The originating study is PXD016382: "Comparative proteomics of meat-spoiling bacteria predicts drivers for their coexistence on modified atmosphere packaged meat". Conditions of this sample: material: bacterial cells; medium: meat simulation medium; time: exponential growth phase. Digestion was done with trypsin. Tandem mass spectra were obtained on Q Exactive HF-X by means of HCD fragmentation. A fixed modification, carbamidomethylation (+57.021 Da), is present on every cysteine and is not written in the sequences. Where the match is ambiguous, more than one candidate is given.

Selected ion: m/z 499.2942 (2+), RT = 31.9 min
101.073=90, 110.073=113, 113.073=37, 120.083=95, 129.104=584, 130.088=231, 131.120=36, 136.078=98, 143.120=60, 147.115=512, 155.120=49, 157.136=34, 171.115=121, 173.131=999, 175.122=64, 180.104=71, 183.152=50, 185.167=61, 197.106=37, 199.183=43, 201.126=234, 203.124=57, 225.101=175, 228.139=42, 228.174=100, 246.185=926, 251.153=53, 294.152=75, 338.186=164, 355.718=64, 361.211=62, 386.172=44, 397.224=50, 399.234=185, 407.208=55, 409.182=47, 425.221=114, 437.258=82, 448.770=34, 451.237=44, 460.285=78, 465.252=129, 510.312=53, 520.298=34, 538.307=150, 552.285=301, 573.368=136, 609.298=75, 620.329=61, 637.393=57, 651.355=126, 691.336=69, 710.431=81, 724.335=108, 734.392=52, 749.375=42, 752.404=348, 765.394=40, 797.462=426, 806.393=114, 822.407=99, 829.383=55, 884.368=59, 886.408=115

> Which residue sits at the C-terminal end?
Lysine [K].

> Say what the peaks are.
110.073 [immonium H]; 129.104 [y1-H2O]; 130.088 [y1-NH3]; 147.115 [y1]; 173.131 [a2]; 197.106 [internal-SH-CO]; 201.126 [b2]; 225.101 [internal-SH]; 228.174 [y2-H2O]; 246.185 [y2]; 251.153 [internal-HL]; 338.186 [internal-SHL]; 355.718 [y6++]; 361.211 [y3]; 397.224 [a4]; 399.234 [y7++]; 407.208 [b4-H2O]; 425.221 [b4]; 437.258 [internal-VSHL]; 448.770 [y8++]; 460.285 [y4]; 465.252 [internal-HLVD]; 510.312 [a5]; 520.298 [b5-H2O]; 538.307 [b5]; 573.368 [y5]; 710.431 [y6]; 734.392 [b7-H2O]; 752.404 [b7]; 797.462 [y7]

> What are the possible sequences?
TVSHLVDVK
Estimated confidence: high, 99%

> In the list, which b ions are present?
b2, b4, b5 and b7.

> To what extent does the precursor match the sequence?
The m/z should be 499.2875 in theory, so the error is +13.5 ppm.

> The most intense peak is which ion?
m/z 173.131, ion a2, the first 2 residues (TV), charge 1+, minus CO.

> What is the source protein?
Large ribosomal subunit protein uL30 (rpmD, A0AAW9JSG0, Carnobacterium maltaromaticum), residues 49 to 57.